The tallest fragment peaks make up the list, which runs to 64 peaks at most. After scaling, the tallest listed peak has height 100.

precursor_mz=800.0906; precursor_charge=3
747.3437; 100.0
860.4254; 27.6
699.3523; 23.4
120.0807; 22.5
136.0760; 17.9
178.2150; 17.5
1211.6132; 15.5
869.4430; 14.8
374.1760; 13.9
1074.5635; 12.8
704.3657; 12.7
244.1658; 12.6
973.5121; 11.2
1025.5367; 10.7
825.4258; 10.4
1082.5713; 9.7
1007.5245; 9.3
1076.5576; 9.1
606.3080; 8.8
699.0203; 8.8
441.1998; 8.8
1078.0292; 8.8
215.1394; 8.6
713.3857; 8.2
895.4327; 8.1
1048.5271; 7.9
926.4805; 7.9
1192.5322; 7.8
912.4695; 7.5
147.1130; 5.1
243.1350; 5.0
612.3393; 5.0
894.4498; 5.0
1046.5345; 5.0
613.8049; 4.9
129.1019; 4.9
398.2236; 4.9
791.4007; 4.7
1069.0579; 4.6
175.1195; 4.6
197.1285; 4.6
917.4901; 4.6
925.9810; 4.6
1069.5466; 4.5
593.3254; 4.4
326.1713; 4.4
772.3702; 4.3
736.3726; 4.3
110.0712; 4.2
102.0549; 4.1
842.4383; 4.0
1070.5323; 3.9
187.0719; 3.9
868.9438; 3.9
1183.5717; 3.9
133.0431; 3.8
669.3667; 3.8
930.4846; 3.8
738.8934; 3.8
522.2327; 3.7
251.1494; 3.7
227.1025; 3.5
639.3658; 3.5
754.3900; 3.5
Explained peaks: 147.1130: y1 +K, 522.2327: y4 +C(+57.02)SQ, 747.3437: y6 +PQ, 374.1760: y6++, 860.4254: y7 +I, 973.5121: y8 +L, 1074.5635: y9 +T, 251.1494: b2 +LH, 398.2236: b3 +F, 639.3658: b5 +LQ, 754.3900: b6 +D, 825.4258: b7 +A, 912.4695: b8 +S, 1025.5367: b9 +I, 1082.5713: b10 +G, 1211.6132: b11 +E, 606.3080: b11++, 713.3857: b13++ +LT, 129.1019: y1-H2O, 842.4383: y7-H2O, 736.3726: b6-H2O, 894.4498: b8-H2O, 895.4327: b8-NH3, 1007.5245: b9-H2O, 704.3657: b13-H2O++, 930.4846: b17-NH3++, 187.0719: internal DA, 197.1285: internal LT-H2O, 215.1394: internal LT, 243.1350: internal EL, 102.0549: imm(E), 110.0712: imm(H), 120.0807: imm(F), 133.0431: imm(C(cam))
Candidates:
* LHFLQDASIGELTLIPQC(+57.02)SQK (confident)
Formula: C106H172N28O33S
Theoretical neutral mass: 2397.2362 Da
Error: +5.7 ppm
Matched intensity: 62%
Bonds covered: 15 of 20
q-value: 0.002
Precursor neutral mass: 2397.250 Da
Cleavage: one end was not made by the enzyme
Order not shown by the fragments: L1-H2, L4-Q5, P16-Q17, C18-Q20

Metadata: The sample: run type: standard; material: synthetic tryptic peptide pool. Instrument used: Orbitrap Fusion ETD. Fragmentation used: HCD. Material: synthetic peptides.